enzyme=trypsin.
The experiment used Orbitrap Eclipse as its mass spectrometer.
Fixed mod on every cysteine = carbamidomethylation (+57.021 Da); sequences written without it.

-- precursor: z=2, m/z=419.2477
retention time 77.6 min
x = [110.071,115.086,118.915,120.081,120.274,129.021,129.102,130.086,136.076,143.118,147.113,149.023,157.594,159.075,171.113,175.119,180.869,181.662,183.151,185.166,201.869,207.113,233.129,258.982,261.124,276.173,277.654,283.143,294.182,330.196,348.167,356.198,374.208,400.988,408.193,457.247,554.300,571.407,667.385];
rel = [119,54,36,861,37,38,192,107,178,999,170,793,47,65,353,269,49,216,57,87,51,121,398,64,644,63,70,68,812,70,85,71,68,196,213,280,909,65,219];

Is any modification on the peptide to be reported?
No, none.

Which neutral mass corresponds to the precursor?
836.481 Da, which is the difference m/z − 1.00728 multiplied by 2.

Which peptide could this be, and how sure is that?
AVIPYFK - 0.99

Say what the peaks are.
120.081 = immonium F | 129.102 = y1-H2O | 130.086 = y1-NH3 | 136.076 = immonium Y | 143.118 = a2 | 147.113 = y1 | 171.113 = b2 | 233.129 = int PY-CO | 261.124 = int PY | 276.173 = y2-H2O | 277.654 = y4 2+ | 294.182 = y2 | 374.208 = int IPY | 408.193 = int PYF | 457.247 = y3 | 554.300 = y4 | 667.385 = y5

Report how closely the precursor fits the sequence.
The calculated m/z equals 419.2471; accordingly, the error equals +1.5 ppm.

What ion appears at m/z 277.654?
The peak at m/z 277.654 belongs to y4 2+, i.e. the last 4 residues (PYFK), charge 2+.

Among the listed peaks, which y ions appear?
y1, y2, y3, y4 and y5.